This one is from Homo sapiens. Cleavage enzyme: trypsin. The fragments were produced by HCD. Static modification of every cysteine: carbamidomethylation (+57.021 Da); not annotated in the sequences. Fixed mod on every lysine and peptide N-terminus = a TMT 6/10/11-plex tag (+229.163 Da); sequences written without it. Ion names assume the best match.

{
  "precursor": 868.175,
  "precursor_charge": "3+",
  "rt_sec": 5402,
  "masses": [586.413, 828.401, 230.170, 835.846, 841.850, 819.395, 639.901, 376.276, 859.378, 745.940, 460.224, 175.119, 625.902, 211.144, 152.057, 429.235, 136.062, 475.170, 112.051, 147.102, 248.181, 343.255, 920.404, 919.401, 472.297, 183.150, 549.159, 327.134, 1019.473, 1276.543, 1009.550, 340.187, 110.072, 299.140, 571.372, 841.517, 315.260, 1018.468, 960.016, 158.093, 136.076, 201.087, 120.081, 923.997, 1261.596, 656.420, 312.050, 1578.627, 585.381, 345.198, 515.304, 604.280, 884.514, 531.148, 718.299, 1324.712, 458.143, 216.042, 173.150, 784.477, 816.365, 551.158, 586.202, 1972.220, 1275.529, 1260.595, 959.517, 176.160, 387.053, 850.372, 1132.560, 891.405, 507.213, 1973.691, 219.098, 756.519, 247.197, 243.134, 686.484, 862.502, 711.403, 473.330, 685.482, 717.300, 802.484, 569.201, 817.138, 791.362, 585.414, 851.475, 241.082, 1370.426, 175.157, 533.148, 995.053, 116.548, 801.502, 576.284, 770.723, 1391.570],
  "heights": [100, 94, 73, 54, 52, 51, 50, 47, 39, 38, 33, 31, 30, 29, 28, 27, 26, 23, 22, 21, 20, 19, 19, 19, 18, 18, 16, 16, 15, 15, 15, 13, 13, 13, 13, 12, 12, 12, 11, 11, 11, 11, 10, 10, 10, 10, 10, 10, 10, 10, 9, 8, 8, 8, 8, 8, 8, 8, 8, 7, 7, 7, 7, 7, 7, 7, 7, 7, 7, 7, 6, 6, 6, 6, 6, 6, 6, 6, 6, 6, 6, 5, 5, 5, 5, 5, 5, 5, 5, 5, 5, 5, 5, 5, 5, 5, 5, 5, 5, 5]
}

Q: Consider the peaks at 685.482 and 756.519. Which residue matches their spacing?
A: Gap 71.037: alanine (A), residue mass 71.037.

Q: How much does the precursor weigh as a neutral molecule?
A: The value is 2601.503 Da, the product of (m/z − 1.00728) and 3.

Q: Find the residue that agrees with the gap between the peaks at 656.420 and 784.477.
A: Measured gap 128.057 versus residue mass 128.059: a match to glutamine (Q).

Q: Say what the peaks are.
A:
376.276  y1 +K
586.413  y3 +PI
685.482  y4 +V
756.519  y5 +A
1324.712  y9
343.255  b1 +I
472.297  b2 +E
585.381  b3 +I
656.420  b4 +A
784.477  b5 +Q
571.372  b6++ +K
639.901  b7++ +H
745.940  b9++ +PD
802.484  b10++ +I
923.997  b11++ +Y[Phospho]
959.517  b12++ +A
315.260  a1
862.502  parent-NH3+++
569.201  int. PDIY[Phospho]
110.072  H immonium
136.076  Y immonium
216.042  Y(ph) immonium
230.170  tag ion
960.016  b12++ iso1

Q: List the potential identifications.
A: IEIAQKHPDIY[Phospho]AVPIK (prob. 99%)